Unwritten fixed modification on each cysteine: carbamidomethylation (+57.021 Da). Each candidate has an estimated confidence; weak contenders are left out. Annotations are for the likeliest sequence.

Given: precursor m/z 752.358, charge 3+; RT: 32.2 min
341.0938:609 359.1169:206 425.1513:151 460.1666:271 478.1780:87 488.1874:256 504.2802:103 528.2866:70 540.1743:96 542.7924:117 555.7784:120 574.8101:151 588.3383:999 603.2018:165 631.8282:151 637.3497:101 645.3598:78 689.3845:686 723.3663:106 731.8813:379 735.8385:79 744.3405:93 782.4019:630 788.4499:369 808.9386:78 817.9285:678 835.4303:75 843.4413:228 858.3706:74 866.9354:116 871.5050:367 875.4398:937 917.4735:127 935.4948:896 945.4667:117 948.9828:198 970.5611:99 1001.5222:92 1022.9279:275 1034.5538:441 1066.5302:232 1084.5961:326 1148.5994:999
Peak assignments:
359.1169,b3
574.8101,y10++
588.3383,y5
603.2018,b5-H2O
689.3845,y6
723.3663,y13-NH3++
731.8813,y13++
782.4019,y14++
788.4499,y7
817.9285,y15++
843.4413,y16-CH4SO++
866.9354,y16-NH3++
875.4398,y16++
917.4735,y8-H2O
935.4948,y8
948.9828,y17++
970.5611,y9-CH4SO
1034.5538,y9
1084.5961,y10-CH4SO
1148.5994,y10
Sequences that fit:
* EDNFDATSNLNVM(+15.99)VTPTDKK, probability 0.99
Bonds covered: 11 of 19; Species: Arabidopsis thaliana; Observed mass: 2254.052 Da; Termini: one end was not made by the enzyme; Order not shown by the fragments: E1-N3, S8-L10, P16-K20

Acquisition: The origin of the sample is Arabidopsis thaliana. The protease used was trypsin. The mass spectrometer was Q Exactive.